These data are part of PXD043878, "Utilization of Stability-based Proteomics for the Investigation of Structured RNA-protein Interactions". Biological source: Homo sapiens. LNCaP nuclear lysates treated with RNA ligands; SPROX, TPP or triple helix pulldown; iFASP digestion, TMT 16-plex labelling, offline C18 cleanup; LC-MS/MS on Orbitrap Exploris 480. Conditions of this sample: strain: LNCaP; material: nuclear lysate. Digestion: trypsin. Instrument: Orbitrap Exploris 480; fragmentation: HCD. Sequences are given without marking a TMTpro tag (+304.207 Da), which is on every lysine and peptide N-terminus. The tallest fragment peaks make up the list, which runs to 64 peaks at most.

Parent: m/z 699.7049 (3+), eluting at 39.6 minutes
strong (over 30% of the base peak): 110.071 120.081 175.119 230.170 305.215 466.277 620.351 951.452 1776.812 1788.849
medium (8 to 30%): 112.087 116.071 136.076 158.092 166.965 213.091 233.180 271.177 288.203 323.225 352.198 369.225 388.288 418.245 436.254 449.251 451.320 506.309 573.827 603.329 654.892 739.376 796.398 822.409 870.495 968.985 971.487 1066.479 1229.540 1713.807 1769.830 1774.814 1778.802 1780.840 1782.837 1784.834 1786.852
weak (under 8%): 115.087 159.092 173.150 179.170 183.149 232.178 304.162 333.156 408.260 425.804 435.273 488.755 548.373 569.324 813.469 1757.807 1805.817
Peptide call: MKYDESDNAFIR
Certainty: 0.99
Competing matches: none found
Molecular formula: C80[13C]14H147N19[15N]4O28S | Theoretical neutral mass: 2096.0858 Da | Precursor error: +3.4 ppm | Matched intensity: 47% | Backbone bonds with an ion: 10 of 11 | Protein match: Mitochondrial import inner membrane translocase subunit TIM44 (TIMM44, O43615) | Organism: Homo sapiens | Residues whose order the peaks leave open: S6-D7
Annotated peaks:
y5 620.35
y1 175.12
y8 951.45
cleaved tag 305.22
Imm-F 120.08
y7 822.41
b1 436.25
Imm-Y 136.08
b7²⁺ 739.38
y5-NH3 603.33
y10 1229.54
y1-NH3 158.09
y9 1066.48
b8²⁺ 796.40
b4²⁺ 573.83
y2-NH3 271.18
y2 288.20
Imm-R-NH3 112.09
y4 506.31
y3-NH3 418.25
a1 408.26
NAF internal 333.16
y3 435.27